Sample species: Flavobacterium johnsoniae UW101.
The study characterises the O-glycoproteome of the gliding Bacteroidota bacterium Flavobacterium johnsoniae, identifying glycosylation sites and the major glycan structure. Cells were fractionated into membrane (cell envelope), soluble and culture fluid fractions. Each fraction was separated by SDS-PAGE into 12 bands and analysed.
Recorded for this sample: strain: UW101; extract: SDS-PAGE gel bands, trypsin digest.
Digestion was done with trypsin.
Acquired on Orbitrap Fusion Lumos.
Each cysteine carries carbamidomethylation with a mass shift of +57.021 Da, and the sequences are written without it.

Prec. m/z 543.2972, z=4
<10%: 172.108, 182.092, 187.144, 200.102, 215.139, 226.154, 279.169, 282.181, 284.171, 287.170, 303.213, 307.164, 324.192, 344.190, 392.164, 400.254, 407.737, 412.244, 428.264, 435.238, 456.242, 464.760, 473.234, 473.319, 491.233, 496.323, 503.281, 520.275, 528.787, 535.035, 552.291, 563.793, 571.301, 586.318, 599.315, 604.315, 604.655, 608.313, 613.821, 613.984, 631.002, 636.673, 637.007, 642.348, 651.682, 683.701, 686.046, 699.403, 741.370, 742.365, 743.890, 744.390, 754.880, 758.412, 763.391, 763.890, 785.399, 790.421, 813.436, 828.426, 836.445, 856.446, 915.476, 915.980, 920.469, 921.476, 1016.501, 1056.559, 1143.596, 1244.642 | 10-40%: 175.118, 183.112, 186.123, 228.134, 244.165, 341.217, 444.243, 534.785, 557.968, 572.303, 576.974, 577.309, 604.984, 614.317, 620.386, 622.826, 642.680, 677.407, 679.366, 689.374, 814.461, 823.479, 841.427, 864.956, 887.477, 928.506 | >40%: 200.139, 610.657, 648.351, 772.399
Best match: NLLTGKGEITSQNHGFAVKR (0.99)
Modified residues: none; Theoretical neutral mass: 2169.1654 Da; Mass error: -2.6 ppm; Cleavages seen: 18 of 19; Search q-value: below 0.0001; Order not shown by the fragments: A17-V18
Peak identities: 175.118 (y1), 186.123 (internal-GK), 187.144 (internal-LT-CO), 200.139 (a2), 215.139 (internal-LT), 228.134 (b2), 287.170 (internal-TGK), 303.213 (y2), 324.192 (b3-NH3), 341.217 (b3), 344.190 (internal-TGKG), 400.254 (internal-LTGK), 407.737 (y7++), 456.242 (y8-NH3++), 464.760 (y8++), 473.319 (y4), 520.275 (y9-NH3++), 528.787 (y9++), 557.968 (y15+++), 563.793 (y10-NH3++), 572.303 (y10++), 576.974 (y16+++), 577.309 (y16+++ iso1), 610.657 (y17+++), 613.821 (y11-H2O++), 614.317 (y11-NH3++), 620.386 (y5), 622.826 (y11++), 648.351 (y18+++), 677.407 (y6), 679.366 (y12++), 686.046 (y19+++), 743.890 (y13++), 744.390 (y13++ iso1), 763.391 (y14-H2O++), 763.890 (y14-NH3++), 772.399 (y14++), 813.436 (b8), 814.461 (y7), 836.445 (y15++), 856.446 (y16-NH3++), 864.956 (y16++), 915.476 (y17++), 915.980 (y17++ iso1), 928.506 (y8), 1056.559 (y9), 1143.596 (y10), 1244.642 (y11)